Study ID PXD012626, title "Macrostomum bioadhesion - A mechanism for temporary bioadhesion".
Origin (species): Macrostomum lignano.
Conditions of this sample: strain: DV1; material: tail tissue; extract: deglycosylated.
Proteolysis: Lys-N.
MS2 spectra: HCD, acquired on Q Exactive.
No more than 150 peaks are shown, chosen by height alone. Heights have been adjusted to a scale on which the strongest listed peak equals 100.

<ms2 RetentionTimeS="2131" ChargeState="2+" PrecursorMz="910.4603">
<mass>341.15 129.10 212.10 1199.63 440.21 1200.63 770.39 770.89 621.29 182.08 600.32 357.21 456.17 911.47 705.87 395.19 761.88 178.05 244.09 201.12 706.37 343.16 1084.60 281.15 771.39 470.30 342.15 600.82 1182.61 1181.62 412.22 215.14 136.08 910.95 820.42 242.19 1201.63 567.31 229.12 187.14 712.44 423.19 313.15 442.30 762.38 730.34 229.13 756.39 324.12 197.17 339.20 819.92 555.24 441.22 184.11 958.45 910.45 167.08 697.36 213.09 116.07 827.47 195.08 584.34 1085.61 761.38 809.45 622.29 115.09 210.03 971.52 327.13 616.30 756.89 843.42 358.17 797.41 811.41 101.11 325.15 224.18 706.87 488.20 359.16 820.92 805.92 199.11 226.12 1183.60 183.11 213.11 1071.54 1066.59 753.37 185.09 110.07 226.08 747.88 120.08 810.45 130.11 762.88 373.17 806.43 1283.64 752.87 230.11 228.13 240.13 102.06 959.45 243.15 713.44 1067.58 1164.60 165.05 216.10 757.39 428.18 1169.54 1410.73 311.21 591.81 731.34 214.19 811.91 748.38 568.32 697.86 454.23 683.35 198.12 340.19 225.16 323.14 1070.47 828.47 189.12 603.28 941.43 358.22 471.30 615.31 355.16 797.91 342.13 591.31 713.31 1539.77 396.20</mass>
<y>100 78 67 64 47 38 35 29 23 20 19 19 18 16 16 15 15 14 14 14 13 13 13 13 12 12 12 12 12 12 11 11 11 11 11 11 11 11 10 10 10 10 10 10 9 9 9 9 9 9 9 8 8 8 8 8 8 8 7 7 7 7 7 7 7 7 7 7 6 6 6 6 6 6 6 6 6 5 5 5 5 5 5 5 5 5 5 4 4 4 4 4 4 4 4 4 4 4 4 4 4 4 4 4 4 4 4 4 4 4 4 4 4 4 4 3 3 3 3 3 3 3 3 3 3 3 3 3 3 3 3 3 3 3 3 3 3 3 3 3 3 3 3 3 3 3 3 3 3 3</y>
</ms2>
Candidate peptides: {"KLDINKDGSLDPNEVY": "almost certain"}
Precursor mass error: +3.3 ppm
Intensity explained: 59%
Cleavages seen: 12 of 15
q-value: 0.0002
Assigned peaks: {"341.15": "internal PNE", "1199.63": "b11", "440.21": "internal LDPN", "1200.63": "b11 isotope", "770.39": "b14^2+", "770.89": "b14^2+ isotope", "621.29": "y5", "182.08": "y1", "600.32": "b11^2+", "357.21": "b3", "456.17": "internal DPNE", "705.87": "b13^2+", "761.88": "b14-NH3^2+", "706.37": "b13^2+ isotope", "343.16": "internal DIN", "1084.60": "b10", "281.15": "y2", "771.39": "b14^2+ 2nd isotope", "470.30": "b4", "342.15": "internal PNE isotope", "600.82": "b11^2+ isotope", "1182.61": "b11-NH3", "1181.62": "b11-H2O", "136.08": "imm(Y)", "910.95": "parent^2+ isotope", "820.42": "b15^2+ isotope", "242.19": "b2", "1201.63": "b11 2nd isotope", "567.31": "b5-NH3", "712.44": "b6", "442.30": "a4", "762.38": "b14-NH3^2+ isotope", "339.20": "b3-H2O", "819.92": "b15^2+", "441.22": "internal LDPN isotope", "910.45": "parent^2+", "697.36": "b13-NH3^2+", "827.47": "b7", "584.34": "b5", "1085.61": "b10 isotope", "761.38": "b14-H2O^2+", "809.45": "b7-H2O", "622.29": "y5 isotope", "971.52": "b9", "327.13": "internal DPN", "358.17": "internal NKD", "811.41": "b15-NH3^2+", "101.11": "a1", "224.18": "b2-H2O", "706.87": "b13^2+ 2nd isotope", "820.92": "b15^2+ 2nd isotope", "1066.59": "b10-H2O", "762.88": "b14-NH3^2+ 2nd isotope", "373.17": "internal DGSL", "102.06": "imm(E)", "713.44": "b6 isotope", "1410.73": "b13", "591.81": "b11-NH3^2+", "214.19": "a2", "811.91": "b15-NH3^2+ isotope", "568.32": "b5-NH3 isotope", "697.86": "b13-NH3^2+ isotope", "340.19": "b3-NH3", "225.16": "b2-NH3", "323.14": "internal PNE-H2O", "828.47": "b7 isotope", "603.28": "y5-H2O", "358.22": "b3 isotope", "471.30": "b4 isotope", "591.31": "b11-H2O^2+", "1539.77": "b14"}